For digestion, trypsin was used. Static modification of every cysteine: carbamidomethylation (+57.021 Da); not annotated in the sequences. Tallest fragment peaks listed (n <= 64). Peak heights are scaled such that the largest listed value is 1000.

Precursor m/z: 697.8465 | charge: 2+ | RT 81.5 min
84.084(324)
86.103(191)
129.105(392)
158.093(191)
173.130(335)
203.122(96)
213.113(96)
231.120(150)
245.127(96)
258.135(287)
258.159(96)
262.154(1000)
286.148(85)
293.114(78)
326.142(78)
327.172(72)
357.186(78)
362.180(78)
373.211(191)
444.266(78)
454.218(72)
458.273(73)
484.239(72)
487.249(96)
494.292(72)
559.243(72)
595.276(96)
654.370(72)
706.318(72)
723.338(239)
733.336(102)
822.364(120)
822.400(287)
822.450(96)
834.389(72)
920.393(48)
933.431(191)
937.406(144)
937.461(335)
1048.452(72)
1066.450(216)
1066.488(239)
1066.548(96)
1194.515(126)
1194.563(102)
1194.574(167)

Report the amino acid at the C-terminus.
R, that is, arginine.

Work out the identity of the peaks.
  262.154 y2 +SR
  595.276 y5 +FAD
  723.338 y6 +Q
  362.180 y6^2
  822.400 y7 +V
  1066.488 y9 +ED
  1194.574 y10 +K
  158.093 y1-NH3
  245.127 y2-NH3
  706.318 y6-NH3
  920.393 y8-NH3
  1048.452 y9-H2O
  173.130 a2

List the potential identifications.
SIKEDVQFADSR [0.99]

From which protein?
Urease subunit beta (ureB, P69996, Helicobacter pylori), residues 327 to 338.

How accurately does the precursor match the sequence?
The expected m/z is 697.8492, making the error -3.8 ppm.